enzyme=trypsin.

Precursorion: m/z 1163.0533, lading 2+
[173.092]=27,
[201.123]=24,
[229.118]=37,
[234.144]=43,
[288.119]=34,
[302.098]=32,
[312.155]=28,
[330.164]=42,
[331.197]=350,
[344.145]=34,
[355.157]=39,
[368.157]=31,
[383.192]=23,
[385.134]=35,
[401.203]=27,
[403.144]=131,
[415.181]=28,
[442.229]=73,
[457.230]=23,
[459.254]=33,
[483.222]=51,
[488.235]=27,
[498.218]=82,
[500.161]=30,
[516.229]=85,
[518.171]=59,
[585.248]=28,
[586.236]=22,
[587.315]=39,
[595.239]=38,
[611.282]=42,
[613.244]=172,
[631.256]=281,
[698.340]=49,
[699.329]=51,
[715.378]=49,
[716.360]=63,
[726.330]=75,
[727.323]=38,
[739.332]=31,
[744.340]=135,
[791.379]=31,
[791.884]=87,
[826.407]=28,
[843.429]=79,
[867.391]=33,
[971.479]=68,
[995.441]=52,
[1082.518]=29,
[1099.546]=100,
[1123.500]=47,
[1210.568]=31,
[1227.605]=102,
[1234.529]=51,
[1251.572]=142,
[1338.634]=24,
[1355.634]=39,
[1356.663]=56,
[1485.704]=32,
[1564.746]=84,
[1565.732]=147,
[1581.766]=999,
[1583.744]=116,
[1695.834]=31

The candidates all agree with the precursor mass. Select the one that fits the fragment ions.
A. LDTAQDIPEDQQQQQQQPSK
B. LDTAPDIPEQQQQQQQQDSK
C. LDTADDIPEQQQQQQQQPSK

Answer: C, LDTADDIPEQQQQQQQQPSK. b and y ion matches: 12 for A, 4 for B and 17 for C.

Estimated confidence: 99%
Ion assignments: 173.092 [TA internal], 201.123 [a2], 229.118 [b2], 234.144 [y2], 288.119 [DTA internal], 302.098 [ADD internal], 312.155 [b3-H2O], 330.164 [b3], 331.197 [y3], 344.145 [DDI internal], 383.192 [b4-H2O], 401.203 [b4], 403.144 [DTAD internal], 415.181 [ADDI internal], 442.229 [y4-NH3], 459.254 [y4], 483.222 [PEQQ internal], 488.235 [a5], 498.218 [b5-H2O], 516.229 [b5], 587.315 [y5], 611.282 [PEQQQ internal], 613.244 [b6-H2O], 631.256 [b6], 698.340 [y6-NH3], 715.378 [y6], 726.330 [b7-H2O], 739.332 [PEQQQQ internal], 744.340 [b7], 791.379 [y13++], 826.407 [y7-NH3], 843.429 [y7], 971.479 [y8], 1082.518 [y9-NH3], 1099.546 [y9], 1210.568 [y10-NH3], 1227.605 [y10], 1338.634 [y11-NH3], 1564.746 [y13-NH3], 1581.766 [y13]